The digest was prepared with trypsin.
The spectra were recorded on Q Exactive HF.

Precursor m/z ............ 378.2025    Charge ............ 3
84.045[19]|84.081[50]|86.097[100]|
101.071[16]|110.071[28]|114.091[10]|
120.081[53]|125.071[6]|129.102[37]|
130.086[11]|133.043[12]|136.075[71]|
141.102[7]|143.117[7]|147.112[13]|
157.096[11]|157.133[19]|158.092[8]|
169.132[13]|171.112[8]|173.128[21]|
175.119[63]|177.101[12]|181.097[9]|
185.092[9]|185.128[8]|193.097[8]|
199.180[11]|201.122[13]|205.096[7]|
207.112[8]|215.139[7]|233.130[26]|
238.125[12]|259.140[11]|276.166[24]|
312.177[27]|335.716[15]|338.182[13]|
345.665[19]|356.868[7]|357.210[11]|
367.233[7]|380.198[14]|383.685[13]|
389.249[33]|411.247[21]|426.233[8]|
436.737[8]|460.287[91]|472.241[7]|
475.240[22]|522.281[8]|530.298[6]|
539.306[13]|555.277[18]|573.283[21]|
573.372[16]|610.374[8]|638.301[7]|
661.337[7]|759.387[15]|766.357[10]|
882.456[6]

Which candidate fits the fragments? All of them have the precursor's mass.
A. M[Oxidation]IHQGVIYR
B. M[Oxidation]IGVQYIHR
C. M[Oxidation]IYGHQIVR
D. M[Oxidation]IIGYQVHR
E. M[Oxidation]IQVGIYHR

Option: D; peptide: M[Oxidation]IIGYQVHR. The b and y ions that match come to 3 for A, 3 for B, 2 for C, 7 for D and 5 for E.

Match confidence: confident, 99%
Peaks accounted for: 84.045 -> imm Q-NH3; 86.097 -> imm L/I; 101.071 -> imm Q; 110.071 -> imm H; 136.075 -> imm Y; 158.092 -> y1-NH3; 175.119 -> y1; 233.130 -> a2; 312.177 -> y2; 356.868 -> p-CH4SO³⁺; 367.233 -> b4-CH4SO; 380.198 -> y6²⁺; 411.247 -> y3; 436.737 -> y7²⁺; 522.281 -> y4-NH3; 530.298 -> b5-CH4SO; 539.306 -> y4; 759.387 -> y6
Probably mixed in: KLDDTVAITR (3+, m/z 377.88): 276.166 -> y2; 357.210 -> b3; 389.249 -> y3; 460.287 -> y4; 472.241 -> b4; 573.283 -> b5